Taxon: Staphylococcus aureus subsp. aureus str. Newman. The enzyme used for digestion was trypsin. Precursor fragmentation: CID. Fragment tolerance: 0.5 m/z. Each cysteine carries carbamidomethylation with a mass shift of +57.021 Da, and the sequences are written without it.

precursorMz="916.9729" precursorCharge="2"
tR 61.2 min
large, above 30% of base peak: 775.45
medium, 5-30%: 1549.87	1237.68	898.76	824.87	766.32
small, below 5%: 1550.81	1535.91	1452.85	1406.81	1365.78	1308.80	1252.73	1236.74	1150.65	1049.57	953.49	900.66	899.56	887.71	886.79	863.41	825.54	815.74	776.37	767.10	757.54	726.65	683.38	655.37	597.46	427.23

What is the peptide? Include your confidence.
{"ALVPSGASTGEHEAVELR[Label:13C(6)15N(4)]": "confident"}

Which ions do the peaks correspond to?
[(775.45, "y15(2+)"), (824.87, "y16(2+) or b17(2+)"), (1549.87, "y15"), (766.32, "y15-H2O(2+) or b9-H2O"), (1237.68, "y11"), (863.41, "y7"), (1150.65, "y10"), (1049.57, "y9"), (726.65, "y6"), (1406.81, "b15"), (597.46, "y5"), (1550.81, "y15 iso1"), (1535.91, "b16"), (1236.74, "b13")]

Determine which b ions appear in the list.
b13, b15 and b16.

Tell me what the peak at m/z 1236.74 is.
Assignment for m/z 1236.74: b13, i.e. the first 13 residues (ALVPSGASTGEHE), charge 1+.